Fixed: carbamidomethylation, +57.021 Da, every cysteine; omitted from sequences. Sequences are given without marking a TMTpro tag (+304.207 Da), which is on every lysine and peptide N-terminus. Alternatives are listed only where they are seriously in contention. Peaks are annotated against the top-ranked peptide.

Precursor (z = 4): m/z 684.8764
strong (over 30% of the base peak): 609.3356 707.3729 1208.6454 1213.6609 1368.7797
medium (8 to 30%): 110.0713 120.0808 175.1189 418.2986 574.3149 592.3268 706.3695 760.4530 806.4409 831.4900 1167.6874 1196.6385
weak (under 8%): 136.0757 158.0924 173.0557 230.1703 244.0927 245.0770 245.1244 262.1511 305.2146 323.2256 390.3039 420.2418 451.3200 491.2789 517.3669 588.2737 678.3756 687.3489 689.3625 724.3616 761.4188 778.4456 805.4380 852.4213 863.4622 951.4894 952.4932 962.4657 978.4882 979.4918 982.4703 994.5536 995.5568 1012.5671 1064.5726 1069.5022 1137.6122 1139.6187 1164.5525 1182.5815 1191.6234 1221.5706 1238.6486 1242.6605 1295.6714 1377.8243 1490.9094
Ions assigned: 110.0713 [imm(H)] | 158.0924 [y1-17] | 175.1189 [y1] | 305.2146 [whole tag] | 588.2737 [y6-64] | 982.4703 [y10-64] | 1069.5022 [y11-64] | 1167.6874 [b5] | 1182.5815 [y12-64] | 1295.6714 [y13-64] | 1377.8243 [b7] | 1490.9094 [b8]
Sequences that fit:
* SLDKDPLLLSGTHVM[Oxidation]EGSGR: 90%
Precursor error: -0.3 ppm; Explained intensity: 11%; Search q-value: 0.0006; Protein's organism: Rattus norvegicus; Residues whose order the peaks leave open: S1-D5, P6-L7, L9-G19

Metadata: The sample material stems from Rattus norvegicus. The protease here was trypsin. Spectrometer: Q Exactive HF.